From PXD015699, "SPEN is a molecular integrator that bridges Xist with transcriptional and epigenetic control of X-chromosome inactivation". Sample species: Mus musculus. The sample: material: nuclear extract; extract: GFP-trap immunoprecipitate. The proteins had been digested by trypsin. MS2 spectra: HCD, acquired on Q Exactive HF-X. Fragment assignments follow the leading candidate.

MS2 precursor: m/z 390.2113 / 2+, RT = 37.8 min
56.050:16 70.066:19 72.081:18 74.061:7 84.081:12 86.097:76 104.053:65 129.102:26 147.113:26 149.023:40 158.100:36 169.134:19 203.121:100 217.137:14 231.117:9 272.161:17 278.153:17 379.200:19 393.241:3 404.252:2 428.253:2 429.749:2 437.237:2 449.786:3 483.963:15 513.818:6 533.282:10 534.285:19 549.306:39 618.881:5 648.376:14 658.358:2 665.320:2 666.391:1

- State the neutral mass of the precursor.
  778.408 Da [(m/z − 1.00728) × 2].

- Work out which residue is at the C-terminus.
  K, lysine.

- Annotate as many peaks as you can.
  147.113 y1, 278.153 y2, 379.200 y3, 549.306 y5, 648.376 y6, 231.117 b2, 129.102 y1-H2O, 203.121 a2, 272.161 int. GIT, 72.081 V immonium, 74.061 T immonium, 84.081 K-NH3 immonium, 86.097 L/I immonium, 104.053 M immonium

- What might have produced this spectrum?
  MVGITMK (confidence 0.98)

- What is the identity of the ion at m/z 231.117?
  m/z 231.117 is labelled b2, which refers to the first 2 residues (MV), charge 1+.

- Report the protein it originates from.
  PAX3- and PAX7-binding protein 1 (Paxbp1, P58501), residues 709 to 715.

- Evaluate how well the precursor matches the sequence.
  Referenced to the computed m/z of 390.2113, the error is -0.1 ppm.